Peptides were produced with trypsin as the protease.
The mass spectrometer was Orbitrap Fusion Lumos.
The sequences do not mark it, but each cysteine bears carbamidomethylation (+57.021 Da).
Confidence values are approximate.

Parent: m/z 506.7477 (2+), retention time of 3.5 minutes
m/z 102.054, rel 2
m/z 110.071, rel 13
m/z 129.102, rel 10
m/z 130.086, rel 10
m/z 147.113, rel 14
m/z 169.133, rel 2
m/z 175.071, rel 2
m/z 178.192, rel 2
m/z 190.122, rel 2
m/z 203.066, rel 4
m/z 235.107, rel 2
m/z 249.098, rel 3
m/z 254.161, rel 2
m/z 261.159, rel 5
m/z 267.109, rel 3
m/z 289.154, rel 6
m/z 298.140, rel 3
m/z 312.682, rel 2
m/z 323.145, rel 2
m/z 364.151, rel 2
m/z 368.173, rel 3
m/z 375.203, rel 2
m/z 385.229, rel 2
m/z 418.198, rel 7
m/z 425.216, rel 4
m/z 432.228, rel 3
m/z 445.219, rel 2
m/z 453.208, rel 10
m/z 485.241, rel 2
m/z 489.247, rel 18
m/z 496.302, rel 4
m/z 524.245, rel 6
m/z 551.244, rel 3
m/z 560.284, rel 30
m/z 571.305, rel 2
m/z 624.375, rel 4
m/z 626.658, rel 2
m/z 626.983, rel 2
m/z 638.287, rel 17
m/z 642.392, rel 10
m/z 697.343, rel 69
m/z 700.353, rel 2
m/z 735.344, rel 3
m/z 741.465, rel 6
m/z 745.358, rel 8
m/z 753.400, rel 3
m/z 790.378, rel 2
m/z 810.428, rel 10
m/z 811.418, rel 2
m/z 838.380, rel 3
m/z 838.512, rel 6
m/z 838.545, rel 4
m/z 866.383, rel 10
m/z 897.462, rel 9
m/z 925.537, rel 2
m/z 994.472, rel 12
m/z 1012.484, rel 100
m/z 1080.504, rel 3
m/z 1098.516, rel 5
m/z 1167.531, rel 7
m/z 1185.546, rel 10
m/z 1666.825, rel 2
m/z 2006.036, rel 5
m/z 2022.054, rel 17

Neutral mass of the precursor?
1011.481 Da = 2 × (m/z − 1.00728).

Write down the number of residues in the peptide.
A total of 10 residues.

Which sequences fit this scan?
DSIHAGGPMK 99%

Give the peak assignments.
{"1012.484": "precursor", "697.343": "y7", "560.284": "y6", "489.247": "y5", "638.287": "b7", "147.113": "y1", "110.071": "immonium H", "810.428": "y8", "453.208": "b4", "129.102": "y1-H2O", "866.383": "b9", "130.086": "y1-NH3", "897.462": "y9", "524.245": "b5", "425.216": "a4", "203.066": "b2", "298.140": "b3-H2O", "838.380": "a9", "432.228": "y4", "735.344": "b8", "368.173": "b8++", "175.071": "a2", "375.203": "y3", "323.145": "int(HAGG)"}

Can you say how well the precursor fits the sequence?
The computed m/z is 506.7477; the error is therefore +0.1 ppm.